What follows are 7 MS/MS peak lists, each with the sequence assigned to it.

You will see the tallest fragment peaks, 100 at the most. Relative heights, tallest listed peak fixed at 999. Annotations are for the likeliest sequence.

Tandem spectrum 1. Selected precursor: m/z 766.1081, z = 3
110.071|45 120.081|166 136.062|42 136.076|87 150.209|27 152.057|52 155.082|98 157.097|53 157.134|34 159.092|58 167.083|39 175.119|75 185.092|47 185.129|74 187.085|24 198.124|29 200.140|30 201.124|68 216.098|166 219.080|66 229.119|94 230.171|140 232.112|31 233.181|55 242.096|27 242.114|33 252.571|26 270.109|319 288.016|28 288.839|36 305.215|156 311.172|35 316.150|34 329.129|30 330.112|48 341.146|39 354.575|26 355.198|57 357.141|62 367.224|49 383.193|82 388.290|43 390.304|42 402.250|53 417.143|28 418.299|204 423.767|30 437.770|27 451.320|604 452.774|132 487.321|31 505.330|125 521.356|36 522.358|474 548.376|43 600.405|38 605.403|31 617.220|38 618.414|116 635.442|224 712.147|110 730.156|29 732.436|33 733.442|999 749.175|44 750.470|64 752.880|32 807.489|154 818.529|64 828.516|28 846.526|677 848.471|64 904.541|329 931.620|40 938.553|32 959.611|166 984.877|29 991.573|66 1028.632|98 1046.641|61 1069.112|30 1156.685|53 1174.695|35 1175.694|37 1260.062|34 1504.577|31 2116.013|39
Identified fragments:
- 451.320: y1 +K(tmtpro)
- 522.358: y2 +A
- 635.442: y3 +L
- 750.470: y4 +D
- 807.489: y5 +G
- 904.541: y6 +P
- 452.774: y6^2
- 991.573: y7 +S
- 418.299: b1 +(tmtpro)-L
- 505.330: b2 +S
- 618.414: b3 +L
- 733.442: b4 +D
- 846.526: b5 +L
- 959.611: b6 +L
- 1046.641: b7 +S
- 1174.695: b8 +Q
- 367.224: y4-17^2
- 487.321: b2-18
- 600.405: b3-18
- 828.516: b5-18
- 1028.632: b7-18
- 1156.685: b8-18
- 390.304: a1
- 818.529: a5
- 931.620: a6
- 155.082: internal-PG
- 157.097: internal-SP-28
- 157.134: internal-LA-28
- 167.083: internal-SP-18
- 185.092: internal-SP
- 185.129: internal-LA
- 201.124: internal-SL
- 216.098: internal-SQ
- 219.080: internal-MS
- 229.119: internal-LD
- 242.114: internal-SPG
- 270.109: internal-PGD
- 316.150: internal-SLD
- 357.141: internal-SPGD
- 383.193: internal-PGDL
- 305.215: tag ion
- 1175.694: b8 iso1
Top candidate: (tmtpro)-LSLDLLSQMSPGDLAK(tmtpro)
Confidence in the match: 99%
Other contenders: -
Formula: C89[13C]14H176N20[15N]4O31S | Monoisotopic mass: 2295.3005 Da | Neutral mass: 2295.302 Da | Residues whose order the peaks leave open: none

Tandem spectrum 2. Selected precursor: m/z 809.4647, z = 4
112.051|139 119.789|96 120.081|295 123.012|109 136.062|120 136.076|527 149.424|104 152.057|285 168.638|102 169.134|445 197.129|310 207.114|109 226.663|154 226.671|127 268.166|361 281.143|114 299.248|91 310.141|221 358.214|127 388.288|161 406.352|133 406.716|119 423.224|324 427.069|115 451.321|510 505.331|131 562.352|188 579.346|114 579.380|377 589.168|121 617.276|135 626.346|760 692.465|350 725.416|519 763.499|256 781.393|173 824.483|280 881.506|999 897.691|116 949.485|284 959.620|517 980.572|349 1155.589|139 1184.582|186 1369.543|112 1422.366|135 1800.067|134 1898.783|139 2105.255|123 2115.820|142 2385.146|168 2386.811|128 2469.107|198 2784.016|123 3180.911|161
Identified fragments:
- 451.321: y1 +K(tmtpro)
- 579.380: y2 +Q
- 692.465: y3 +L
- 763.499: y4 +A
- 959.620: y6 +PV
- 626.346: b3 +(tmtpro)-SYA
- 725.416: b4 +V
- 824.483: b5 +V
- 881.506: b6 +G
- 980.572: b7 +V
- 562.352: y2-17
- 169.134: internal-VP-28
- 197.129: internal-VP
- 268.166: internal-IGP
- 310.141: internal-PPD
- 423.224: internal-PPDI
- 136.076: imm. Y
Top candidate: (tmtpro)-SYAVVGVPPDIMGIGPAYAIPVALQK(tmtpro)
Confidence in the match: 90%
Other contenders: -
Formula: C139[13C]14H246N30[15N]4O39S | Monoisotopic mass: 3233.8383 Da | Neutral mass: 3233.830 Da | Residues whose order the peaks leave open: S1-A3, P8-I20, P21-V22

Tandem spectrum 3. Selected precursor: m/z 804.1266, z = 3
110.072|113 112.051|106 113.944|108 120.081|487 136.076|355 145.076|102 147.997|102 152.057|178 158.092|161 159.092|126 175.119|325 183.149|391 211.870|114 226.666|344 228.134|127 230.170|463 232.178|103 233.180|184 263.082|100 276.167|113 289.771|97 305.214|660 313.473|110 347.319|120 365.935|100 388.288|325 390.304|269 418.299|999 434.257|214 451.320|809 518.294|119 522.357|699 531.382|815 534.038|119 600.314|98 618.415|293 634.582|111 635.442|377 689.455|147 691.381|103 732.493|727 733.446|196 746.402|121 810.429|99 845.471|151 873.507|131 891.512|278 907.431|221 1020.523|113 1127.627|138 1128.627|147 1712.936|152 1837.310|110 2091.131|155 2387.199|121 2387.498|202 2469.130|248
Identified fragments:
- 175.119: y1 +R
- 276.167: y2 +T
- 518.294: y4 +EL
- 746.402: y6 +VE
- 845.471: y7 +V
- 434.257: b1 +(tmtpro)-E
- 907.431: b6
- 1020.523: b7 +L
- 158.092: y1-17
- 873.507: b11-18^2
- 305.214: tag ion
Top candidate: (tmtpro)-EATADDLIK(tmtpro)VVEELTR
Confidence in the match: 90%
Other contenders: -
Formula: C93[13C]14H182N22[15N]4O35 | Monoisotopic mass: 2409.3612 Da | Neutral mass: 2409.358 Da | Residues whose order the peaks leave open: A2-D6, I8-K9, V11-E12, E13-L14

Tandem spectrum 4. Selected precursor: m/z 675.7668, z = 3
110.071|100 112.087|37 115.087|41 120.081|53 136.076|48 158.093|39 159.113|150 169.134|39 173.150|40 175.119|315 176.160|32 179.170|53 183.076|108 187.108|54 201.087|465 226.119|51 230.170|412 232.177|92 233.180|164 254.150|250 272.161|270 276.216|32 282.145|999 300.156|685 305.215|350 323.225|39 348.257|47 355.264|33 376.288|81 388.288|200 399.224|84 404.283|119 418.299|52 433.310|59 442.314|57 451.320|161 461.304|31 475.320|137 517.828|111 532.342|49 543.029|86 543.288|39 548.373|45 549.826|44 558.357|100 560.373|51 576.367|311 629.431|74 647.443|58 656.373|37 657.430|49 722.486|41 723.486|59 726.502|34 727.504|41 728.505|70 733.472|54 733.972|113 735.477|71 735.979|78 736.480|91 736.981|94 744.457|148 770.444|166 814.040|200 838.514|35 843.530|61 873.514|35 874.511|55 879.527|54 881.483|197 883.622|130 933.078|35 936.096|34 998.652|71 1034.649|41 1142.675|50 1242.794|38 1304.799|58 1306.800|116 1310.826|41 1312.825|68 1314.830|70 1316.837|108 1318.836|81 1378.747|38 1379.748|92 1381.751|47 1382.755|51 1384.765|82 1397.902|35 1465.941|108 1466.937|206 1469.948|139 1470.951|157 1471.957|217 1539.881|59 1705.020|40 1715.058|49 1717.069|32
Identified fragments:
- 451.320: y1 +K(tmtpro)
- 883.622: y2 +K(tmtpro)
- 442.314: y2^2
- 998.652: y3 +D
- 814.040: y6^2 +PVK(tmtpro)
- 201.087: b2 +(ac)-AS
- 300.156: b3 +V
- 399.224: b4 +V
- 1142.675: b8
- 433.310: y1-18
- 183.076: b2-18
- 282.145: b3-18
- 272.161: a3
- 629.431: internal-PVK(tmtpro)
- 728.505: internal-VPVK(tmtpro)
- 744.457: internal-PVK(tmtpro)D
- 305.215: tag ion
Top candidate: (ac)-ASVVPVK(tmtpro)DK(tmtpro)K(tmtpro)
Confidence in the match: 99%
Other contenders: -
Formula: C74[13C]21H164N16[15N]6O24 | Monoisotopic mass: 2024.2815 Da | Neutral mass: 2024.279 Da | Residues whose order the peaks leave open: A1-S2, P5-K7

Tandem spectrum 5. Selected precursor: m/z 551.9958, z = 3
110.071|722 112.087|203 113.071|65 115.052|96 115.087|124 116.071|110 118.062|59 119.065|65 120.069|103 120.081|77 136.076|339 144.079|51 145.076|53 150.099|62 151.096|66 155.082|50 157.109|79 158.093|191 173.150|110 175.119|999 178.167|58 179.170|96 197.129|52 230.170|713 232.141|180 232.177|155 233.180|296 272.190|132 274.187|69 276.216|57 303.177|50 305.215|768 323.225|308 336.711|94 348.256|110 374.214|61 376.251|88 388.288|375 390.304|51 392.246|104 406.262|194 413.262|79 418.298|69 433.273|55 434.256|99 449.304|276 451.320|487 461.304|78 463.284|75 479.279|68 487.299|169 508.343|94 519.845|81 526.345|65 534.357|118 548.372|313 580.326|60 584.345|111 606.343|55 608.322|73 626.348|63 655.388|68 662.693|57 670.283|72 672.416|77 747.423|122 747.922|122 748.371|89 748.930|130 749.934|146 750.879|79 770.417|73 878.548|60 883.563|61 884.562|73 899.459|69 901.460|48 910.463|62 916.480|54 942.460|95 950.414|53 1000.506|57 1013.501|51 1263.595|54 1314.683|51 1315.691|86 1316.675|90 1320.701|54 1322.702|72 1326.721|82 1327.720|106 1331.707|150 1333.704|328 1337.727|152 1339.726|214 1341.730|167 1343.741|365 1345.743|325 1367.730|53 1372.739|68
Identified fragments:
- 175.119: y1 +R
- 303.177: y2 +Q
- 374.214: y3 +A
- 487.299: y4 +L
- 434.256: b1 +(tmtpro)-E
- 606.343: b3 +TA
- 584.345: b5^2 +K(tmtpro)E
- 157.109: y1-18
- 158.093: y1-17
- 406.262: a1
- 112.087: imm. R-17
- 305.215: tag ion
Top candidate: (tmtpro)-ETAK(tmtpro)ELAQR
Confidence in the match: 90%
Other contenders: -
Formula: C59[13C]14H126N16[15N]4O22 | Monoisotopic mass: 1652.9707 Da | Neutral mass: 1652.966 Da | Residues whose order the peaks leave open: T2-A3, K4-E5

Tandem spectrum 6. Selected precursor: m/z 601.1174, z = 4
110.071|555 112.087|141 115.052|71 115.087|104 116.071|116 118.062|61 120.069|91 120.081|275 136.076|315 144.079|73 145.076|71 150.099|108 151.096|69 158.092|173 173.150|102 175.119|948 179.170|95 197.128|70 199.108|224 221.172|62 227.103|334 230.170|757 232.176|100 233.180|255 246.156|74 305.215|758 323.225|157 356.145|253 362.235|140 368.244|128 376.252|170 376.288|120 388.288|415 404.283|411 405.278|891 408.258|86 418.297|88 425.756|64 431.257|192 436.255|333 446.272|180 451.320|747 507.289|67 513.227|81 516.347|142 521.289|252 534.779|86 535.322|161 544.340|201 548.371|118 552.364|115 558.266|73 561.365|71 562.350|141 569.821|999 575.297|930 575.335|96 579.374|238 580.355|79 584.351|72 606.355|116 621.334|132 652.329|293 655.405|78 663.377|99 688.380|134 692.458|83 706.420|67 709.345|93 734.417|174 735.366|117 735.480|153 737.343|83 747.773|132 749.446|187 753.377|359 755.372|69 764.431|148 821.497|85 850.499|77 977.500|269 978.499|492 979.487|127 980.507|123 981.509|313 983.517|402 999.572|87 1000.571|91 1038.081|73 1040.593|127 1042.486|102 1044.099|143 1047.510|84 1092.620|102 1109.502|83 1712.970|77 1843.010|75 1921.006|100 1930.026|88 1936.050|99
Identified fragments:
- 175.119: y1 +R
- 735.480: y3 +K(tmtpro)Q
- 368.244: y3^2
- 850.499: y4 +D
- 425.756: y4^2
- 1092.620: y6 +LE
- 580.355: y9^3 +TLK(tmtpro)
- 999.572: y12^2 +MAG
- 404.283: b1 +(tmtpro)-V
- 535.322: b2 +M
- 606.355: b3 +A
- 663.377: b4 +G
- 764.431: b5 +T
- 655.405: b7^2 +LK(tmtpro)
- 158.092: y1-17
- 376.288: a1
- 112.087: imm. R-17
- 305.215: tag ion
Top candidate: (tmtpro)-VMAGTLK(tmtpro)LEDK(tmtpro)QR
Confidence in the match: 90%
Other contenders: -
Formula: C87[13C]21H188N22[15N]6O29S | Monoisotopic mass: 2400.4344 Da | Neutral mass: 2400.440 Da | Residues whose order the peaks leave open: L6-K7, L8-E9, K11-Q12

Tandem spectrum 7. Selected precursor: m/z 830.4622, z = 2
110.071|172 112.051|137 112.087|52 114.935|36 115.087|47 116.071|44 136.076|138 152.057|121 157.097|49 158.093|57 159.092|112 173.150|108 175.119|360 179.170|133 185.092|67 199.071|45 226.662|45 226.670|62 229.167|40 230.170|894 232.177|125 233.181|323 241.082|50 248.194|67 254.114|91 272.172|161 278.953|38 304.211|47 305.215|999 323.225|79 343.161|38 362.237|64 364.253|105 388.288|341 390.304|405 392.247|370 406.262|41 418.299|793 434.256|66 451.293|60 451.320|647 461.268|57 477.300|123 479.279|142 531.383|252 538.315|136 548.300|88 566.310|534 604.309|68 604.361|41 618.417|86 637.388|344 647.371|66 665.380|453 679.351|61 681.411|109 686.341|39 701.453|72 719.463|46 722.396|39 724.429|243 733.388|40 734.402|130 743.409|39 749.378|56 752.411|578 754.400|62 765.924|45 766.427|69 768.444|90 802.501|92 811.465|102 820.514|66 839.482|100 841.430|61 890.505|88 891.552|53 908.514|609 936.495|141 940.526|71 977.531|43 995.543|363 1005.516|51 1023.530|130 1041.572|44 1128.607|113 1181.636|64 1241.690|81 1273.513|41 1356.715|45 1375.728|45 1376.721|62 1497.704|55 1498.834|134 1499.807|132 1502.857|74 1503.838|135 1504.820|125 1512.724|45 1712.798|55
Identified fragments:
- 451.320: y1 +K(tmtpro)
- 724.429: y3 +SW
- 811.465: y4 +S
- 908.514: y5 +P
- 995.543: y6 +S
- 1181.636: y8 +SV
- 392.247: b1 +(tmtpro)-S
- 479.279: b2 +S
- 566.310: b3 +S
- 665.380: b4 +V
- 752.411: b5 +S
- 936.495: b7 +PS
- 1023.530: b8 +S
- 890.505: y5-18
- 977.531: y6-18
- 461.268: b2-18
- 548.300: b3-18
- 647.371: b4-18
- 734.402: b5-18
- 1005.516: b8-18
- 364.253: a1
- 538.315: a3
- 637.388: a4
- 159.092: imm. W
- 305.215: tag ion
Top candidate: (tmtpro)-SSSVSPSSWK(tmtpro)
Confidence in the match: 99%
Other contenders: -
Formula: C61[13C]14H120N14[15N]4O23 | Monoisotopic mass: 1658.9125 Da | Neutral mass: 1658.910 Da | Residues whose order the peaks leave open: none

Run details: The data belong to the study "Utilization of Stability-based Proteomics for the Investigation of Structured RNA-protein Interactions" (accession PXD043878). The sample comes from Homo sapiens. Sample conditions: strain: LNCaP; material: nuclear lysate. The peptides come from proteins digested with trypsin. MS2 spectra: HCD, acquired on Orbitrap Exploris 480.